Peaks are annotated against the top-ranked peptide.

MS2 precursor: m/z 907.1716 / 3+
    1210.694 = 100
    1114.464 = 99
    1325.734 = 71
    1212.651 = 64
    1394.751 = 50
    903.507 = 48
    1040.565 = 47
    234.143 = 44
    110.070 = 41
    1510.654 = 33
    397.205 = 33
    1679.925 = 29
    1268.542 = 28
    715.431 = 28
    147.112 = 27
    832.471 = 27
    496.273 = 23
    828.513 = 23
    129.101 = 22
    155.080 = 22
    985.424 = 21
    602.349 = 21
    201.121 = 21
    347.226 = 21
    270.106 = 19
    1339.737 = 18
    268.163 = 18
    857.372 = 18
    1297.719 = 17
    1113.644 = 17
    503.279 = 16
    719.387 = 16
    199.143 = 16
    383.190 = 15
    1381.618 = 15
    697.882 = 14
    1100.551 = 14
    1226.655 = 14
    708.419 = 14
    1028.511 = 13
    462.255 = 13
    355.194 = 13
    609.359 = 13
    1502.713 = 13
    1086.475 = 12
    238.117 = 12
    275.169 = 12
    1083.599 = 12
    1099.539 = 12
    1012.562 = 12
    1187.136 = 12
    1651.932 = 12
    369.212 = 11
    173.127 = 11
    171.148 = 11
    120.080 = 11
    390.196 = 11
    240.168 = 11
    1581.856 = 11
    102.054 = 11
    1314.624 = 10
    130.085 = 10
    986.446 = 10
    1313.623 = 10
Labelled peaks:
mz,ion
147.112,y1 +K
234.143,y2 +S
347.226,y3 +L
462.255,y4 +D
719.387,y7 +TGV
832.471,y8 +L
903.507,y9 +A
1040.565,y10 +H
1226.655,y12 +SV
1394.751,y14 +PA
697.882,y14++
201.121,b2 +VT
1012.562,b9
1083.599,b10 +A
1212.651,b11 +E
1325.734,b12 +L
1679.925,b16
1187.136,b23++
129.101,y1-H2O
130.085,y1-NH3
173.127,a2
1651.932,a16
355.194,PASV internal
369.212,LPAS internal
102.054,immonium E
110.070,immonium H
Peptide call: VTSEVNRLLAELPASVHALTGVDLSK [very strong]
PTMs: none; Precursor error: +0.5 ppm; Matched intensity: 46%; Measured neutral mass: 2718.493 Da; Stretches of unproven order: V1-T2, S3-L9, P13-A14, S15-V16, T20-V22

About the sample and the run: The sample is from Homo sapiens. Proteins were cut into peptides with trypsin. Frag. method: HCD.